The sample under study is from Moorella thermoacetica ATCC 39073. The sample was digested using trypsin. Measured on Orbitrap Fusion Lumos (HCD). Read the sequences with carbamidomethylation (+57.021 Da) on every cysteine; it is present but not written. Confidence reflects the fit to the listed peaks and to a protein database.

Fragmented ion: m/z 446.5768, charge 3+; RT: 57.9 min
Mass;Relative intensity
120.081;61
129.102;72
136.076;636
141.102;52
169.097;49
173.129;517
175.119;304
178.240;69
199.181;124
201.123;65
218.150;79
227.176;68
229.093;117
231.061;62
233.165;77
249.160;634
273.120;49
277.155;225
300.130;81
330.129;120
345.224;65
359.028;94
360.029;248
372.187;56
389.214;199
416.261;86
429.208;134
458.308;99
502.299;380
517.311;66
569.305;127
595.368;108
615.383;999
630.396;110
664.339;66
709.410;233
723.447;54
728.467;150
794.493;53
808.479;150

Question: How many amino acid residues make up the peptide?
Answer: Number of residues: 12.

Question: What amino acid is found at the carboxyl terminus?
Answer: Arginine, written R.

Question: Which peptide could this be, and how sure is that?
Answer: TVDDVVNHLVAR
Match probability: 99%
Other contenders: none found

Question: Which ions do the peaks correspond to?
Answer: a2 (173.129); y1 (175.119); b2 (201.123); VDD internal (330.129); y3 (345.224); y4 (458.308); y10++ (569.305); y5 (595.368); y6 (709.410); y7 (808.479)